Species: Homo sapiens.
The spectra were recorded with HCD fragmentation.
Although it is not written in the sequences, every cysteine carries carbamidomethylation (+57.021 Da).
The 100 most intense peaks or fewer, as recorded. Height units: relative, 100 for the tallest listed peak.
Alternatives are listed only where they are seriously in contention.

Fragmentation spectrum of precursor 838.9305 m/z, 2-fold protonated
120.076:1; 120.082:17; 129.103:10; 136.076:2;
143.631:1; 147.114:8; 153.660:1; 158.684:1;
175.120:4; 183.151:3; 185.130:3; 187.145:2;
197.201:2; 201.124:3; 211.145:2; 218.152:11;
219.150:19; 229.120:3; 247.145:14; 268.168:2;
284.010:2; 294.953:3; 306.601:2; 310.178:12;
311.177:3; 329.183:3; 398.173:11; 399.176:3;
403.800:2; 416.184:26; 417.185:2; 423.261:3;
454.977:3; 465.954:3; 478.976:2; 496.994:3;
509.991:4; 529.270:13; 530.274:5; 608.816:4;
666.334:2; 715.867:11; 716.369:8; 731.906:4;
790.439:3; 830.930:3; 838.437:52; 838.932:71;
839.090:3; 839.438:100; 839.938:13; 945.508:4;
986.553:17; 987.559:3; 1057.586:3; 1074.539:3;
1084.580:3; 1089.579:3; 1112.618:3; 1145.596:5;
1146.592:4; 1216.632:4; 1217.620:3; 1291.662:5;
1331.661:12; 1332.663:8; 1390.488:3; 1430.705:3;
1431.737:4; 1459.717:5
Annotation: 147.114 y1 +K | 218.152 y2 +A | 945.508 y8 | 1074.539 y9 +E | 1145.596 y10 +A | 1216.632 y11 +A | 608.816 y11(2+) | 1331.661 y12 +D | 666.334 y12(2+) | 1430.705 y13 +V | 715.867 y13(2+) | 247.145 b2 +FV | 1459.717 b13 | 129.103 y1-18 | 201.124 y2-17 | 329.183 y3-18 | 529.270 y9-17(2+) | 219.150 a2 | 838.932 prec(2+) | 120.082 immonium F | 716.369 y13(2+) iso1 | 839.438 prec(2+) iso1 | 839.938 prec(2+) iso2 | 1146.592 y10 iso1 | 1332.663 y12 iso1
Best match: FVVDAAEAERLEEAK
Conf.: high, 99%
Other contenders: none
Modifications: none
Chemical formula: C73H117N19O26
Monoisotopic mass: 1675.8417 Da
Precursor mass error: +2.8 ppm
Share of listed intensity explained: 61%
Protein match: ADP-ribosylation factor-like protein 4D (ARL4D, P49703)
Location: 99-113
Species: Homo sapiens
Neutral mass: 1675.846 Da
Order not fixed by the main ion series: F1-V2, A8-E13